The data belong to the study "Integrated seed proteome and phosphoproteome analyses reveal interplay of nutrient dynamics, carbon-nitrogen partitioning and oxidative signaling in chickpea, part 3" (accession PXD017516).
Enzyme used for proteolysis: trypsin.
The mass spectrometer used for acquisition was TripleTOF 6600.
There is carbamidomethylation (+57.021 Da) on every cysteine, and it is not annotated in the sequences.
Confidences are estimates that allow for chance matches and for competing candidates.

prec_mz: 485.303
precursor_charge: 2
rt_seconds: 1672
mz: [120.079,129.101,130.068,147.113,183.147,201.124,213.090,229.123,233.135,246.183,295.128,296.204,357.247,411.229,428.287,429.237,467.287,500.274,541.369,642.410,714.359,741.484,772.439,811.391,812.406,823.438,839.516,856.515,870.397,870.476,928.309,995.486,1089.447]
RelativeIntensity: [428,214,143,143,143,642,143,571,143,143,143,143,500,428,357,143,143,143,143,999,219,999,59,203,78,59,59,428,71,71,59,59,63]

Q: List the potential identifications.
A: IDVTLAPIK, 0.99

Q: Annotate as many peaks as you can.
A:
129.101 → y1-H2O+
147.113 → y1+
201.124 → a2+
357.247 → y3+
411.229 → b4-H2O+
428.287 → y4+
429.237 → b4+
541.369 → y5+
642.410 → y6+
741.484 → y7+
856.515 → y8+